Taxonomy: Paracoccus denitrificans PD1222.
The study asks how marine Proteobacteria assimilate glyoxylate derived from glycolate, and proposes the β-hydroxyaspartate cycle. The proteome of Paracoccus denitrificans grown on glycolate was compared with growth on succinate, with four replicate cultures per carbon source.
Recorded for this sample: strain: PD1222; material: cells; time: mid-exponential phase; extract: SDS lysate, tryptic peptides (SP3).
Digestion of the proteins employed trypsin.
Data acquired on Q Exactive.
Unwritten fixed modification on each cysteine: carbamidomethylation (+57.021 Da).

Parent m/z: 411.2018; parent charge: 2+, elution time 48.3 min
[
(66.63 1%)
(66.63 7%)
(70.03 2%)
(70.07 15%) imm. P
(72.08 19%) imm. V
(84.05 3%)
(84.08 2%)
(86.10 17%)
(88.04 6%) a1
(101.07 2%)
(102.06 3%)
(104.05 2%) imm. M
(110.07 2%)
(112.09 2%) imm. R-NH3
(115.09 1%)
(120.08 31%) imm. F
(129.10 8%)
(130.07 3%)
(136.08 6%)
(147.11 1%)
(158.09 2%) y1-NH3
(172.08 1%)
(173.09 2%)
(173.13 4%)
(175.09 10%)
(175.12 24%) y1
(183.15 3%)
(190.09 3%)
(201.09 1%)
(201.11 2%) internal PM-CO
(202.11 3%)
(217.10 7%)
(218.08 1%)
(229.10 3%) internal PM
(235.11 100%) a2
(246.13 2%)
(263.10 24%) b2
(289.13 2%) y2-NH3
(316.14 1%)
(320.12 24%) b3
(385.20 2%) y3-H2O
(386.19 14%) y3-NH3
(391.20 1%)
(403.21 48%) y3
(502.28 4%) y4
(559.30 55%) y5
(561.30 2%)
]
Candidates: {"DFGVPMR": "99%"}
PTMs: none | Calculated mass: 820.3902 Da | Error: -1.4 ppm | Matched intensity: 79% | Backbone bonds with an ion: 4 of 6 | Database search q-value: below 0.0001 | Measured neutral mass: 820.389 Da